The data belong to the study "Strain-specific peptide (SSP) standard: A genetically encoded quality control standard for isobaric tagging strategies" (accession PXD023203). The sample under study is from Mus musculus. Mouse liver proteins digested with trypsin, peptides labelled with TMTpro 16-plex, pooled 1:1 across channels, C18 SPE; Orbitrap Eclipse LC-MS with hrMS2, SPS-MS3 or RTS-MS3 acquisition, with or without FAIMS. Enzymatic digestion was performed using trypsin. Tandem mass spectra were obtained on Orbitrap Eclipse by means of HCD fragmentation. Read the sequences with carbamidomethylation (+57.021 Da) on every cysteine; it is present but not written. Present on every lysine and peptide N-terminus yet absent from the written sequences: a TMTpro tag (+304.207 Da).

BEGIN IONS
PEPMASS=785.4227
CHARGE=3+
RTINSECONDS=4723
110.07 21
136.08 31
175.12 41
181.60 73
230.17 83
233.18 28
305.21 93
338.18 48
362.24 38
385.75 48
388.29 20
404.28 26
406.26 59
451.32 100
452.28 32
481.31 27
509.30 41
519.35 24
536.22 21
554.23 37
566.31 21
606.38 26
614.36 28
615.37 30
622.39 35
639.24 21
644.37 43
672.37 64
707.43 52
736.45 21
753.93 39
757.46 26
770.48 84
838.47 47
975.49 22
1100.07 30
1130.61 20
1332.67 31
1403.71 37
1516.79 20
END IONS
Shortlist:
- TLSTMIASDTSGDYRK (prob. 0.99)
Calculated monoisotopic mass: 2353.2445 Da
Error: +0.8 ppm
Neutral mass: 2353.246 Da
Order not shown by the fragments: S8-D9, T10-D13, Y14-R15
Assigned peaks: 451.32 -> y1 +K, 770.48 -> y3 +YR, 385.75 -> y3^2, 1130.61 -> y7, 1332.67 -> y9 +SD, 1403.71 -> y10 +A, 1516.79 -> y11 +I, 406.26 -> b1 +T, 519.35 -> b2 +L, 606.38 -> b3 +S, 707.43 -> b4 +T, 838.47 -> b5 +M, 136.08 -> immonium Y, 305.21 -> whole tag